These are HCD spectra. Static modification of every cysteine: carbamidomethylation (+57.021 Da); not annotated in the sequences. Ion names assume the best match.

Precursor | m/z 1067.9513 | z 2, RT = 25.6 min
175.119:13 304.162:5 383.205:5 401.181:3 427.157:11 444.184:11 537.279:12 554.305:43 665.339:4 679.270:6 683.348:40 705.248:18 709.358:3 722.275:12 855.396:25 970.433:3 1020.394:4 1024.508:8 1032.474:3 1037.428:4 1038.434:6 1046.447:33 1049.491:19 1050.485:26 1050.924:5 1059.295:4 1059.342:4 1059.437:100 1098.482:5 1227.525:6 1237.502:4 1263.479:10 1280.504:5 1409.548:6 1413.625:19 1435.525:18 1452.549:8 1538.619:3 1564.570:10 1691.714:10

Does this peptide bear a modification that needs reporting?
Yes. To be listed: carbamylation on the N-terminus.

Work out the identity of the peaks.
175.119: y1 +R
554.305: y5
683.348: y6 +E
855.396: y8 +GD
1098.482: y10 +QD
1227.525: y11 +E
1413.625: y13 +SV
1691.714: y15 +YD
444.184: b3 +[Carbamyl]-RED
722.275: b5 +YD
1280.504: b10
1452.549: b12 +GD
383.205: y3-NH3
537.279: y5-NH3
665.339: y6-H2O
427.157: b3-NH3
705.248: b5-NH3
1020.394: b8-NH3
1263.479: b10-NH3
1435.525: b12-NH3
1564.570: b13-NH3
1059.437: precursor-NH3 2+

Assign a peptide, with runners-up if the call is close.
[Carbamyl]-REDYDSVEQDGDEPGPQR (confidence 99%)

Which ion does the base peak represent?
You are looking at precursor-NH3 2+ at m/z 1059.437, which corresponds to the whole peptide after loss of ammonia.